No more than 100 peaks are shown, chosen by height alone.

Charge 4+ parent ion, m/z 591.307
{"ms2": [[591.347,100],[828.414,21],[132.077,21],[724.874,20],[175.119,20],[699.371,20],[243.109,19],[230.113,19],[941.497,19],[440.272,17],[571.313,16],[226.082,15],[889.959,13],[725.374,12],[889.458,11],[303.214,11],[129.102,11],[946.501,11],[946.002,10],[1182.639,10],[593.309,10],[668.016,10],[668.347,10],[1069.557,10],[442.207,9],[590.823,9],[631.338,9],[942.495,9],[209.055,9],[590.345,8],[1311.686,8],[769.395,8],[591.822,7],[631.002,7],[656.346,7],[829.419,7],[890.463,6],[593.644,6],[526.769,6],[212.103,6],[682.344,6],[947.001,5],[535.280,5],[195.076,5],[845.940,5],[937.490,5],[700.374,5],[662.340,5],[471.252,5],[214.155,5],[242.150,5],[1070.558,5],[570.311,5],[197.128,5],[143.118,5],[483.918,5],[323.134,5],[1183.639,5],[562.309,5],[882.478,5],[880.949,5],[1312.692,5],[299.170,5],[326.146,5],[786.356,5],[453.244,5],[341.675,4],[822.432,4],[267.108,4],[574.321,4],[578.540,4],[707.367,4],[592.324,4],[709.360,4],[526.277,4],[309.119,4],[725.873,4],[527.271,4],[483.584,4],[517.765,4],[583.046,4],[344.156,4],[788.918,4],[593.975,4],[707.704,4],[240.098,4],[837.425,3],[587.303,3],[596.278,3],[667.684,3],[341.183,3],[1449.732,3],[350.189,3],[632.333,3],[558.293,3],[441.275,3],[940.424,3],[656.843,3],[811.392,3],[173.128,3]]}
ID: NQTQLSNKHELQLEQMHKR, probability 99%
Theoretical neutral mass: 2361.1972 Da
Intensity explained: 60%
Cleavages seen: 17 of 18
Organism: Homo sapiens
Residues the ladder does not order: N1-Q2
Fragment assignments: [(175.119, "y1"), (212.103, "QT-18 internal"), (214.155, "QL-28 internal"), (226.082, "b2-17"), (230.113, "QT internal"), (242.150, "QL internal"), (243.109, "b2"), (267.108, "HE internal"), (303.214, "y2"), (326.146, "b3-18"), (341.675, "y5-17^2+"), (344.156, "b3"), (350.189, "y5^2+"), (440.272, "y3"), (441.275, "y3 isotope"), (471.252, "y7^2+"), (483.584, "y11^3+"), (483.918, "y11^3+ isotope"), (526.277, "y12^3+"), (526.769, "y8-17^2+"), (527.271, "y8-17^2+ isotope"), (535.280, "y8^2+"), (571.313, "y4"), (593.309, "y14^3+"), (593.644, "y14^3+ isotope"), (593.975, "y14^3+ 2nd isotope"), (631.002, "y15^3+"), (631.338, "y15^3+ isotope"), (656.346, "y10^2+"), (656.843, "y10^2+ isotope"), (682.344, "y5-17"), (699.371, "y5"), (700.374, "y5 isotope"), (707.367, "y17^3+"), (707.704, "y17^3+ isotope"), (724.874, "y11^2+"), (725.374, "y11^2+ isotope"), (725.873, "y11^2+ 2nd isotope"), (788.918, "y12^2+"), (811.392, "y6-17"), (828.414, "y6"), (829.419, "y6 isotope"), (837.425, "y13-17^2+"), (845.940, "y13^2+"), (880.949, "y14-17^2+"), (889.458, "y14^2+"), (889.959, "y14^2+ isotope"), (890.463, "y14^2+ 2nd isotope"), (937.490, "y15-17^2+"), (941.497, "y7"), (942.495, "y7 isotope"), (946.002, "y15^2+"), (946.501, "y15^2+ isotope"), (947.001, "y15^2+ 2nd isotope"), (1069.557, "y8"), (1070.558, "y8 isotope"), (1182.639, "y9"), (1183.639, "y9 isotope"), (1311.686, "y10"), (1312.692, "y10 isotope")]

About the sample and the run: The material is from Homo sapiens. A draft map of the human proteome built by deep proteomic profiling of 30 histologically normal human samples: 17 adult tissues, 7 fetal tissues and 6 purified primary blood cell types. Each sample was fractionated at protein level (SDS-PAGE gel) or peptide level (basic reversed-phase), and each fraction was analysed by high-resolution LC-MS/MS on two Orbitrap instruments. Sample conditions: clinical group: histologically normal; time: fetal; material: testis; extract: basic reversed-phase peptide fractionation; method: basic reversed-phase fractionation, LTQ Orbitrap Elite; fraction: 23. Proteolytic enzyme: trypsin. Fragmentation was carried out by HCD.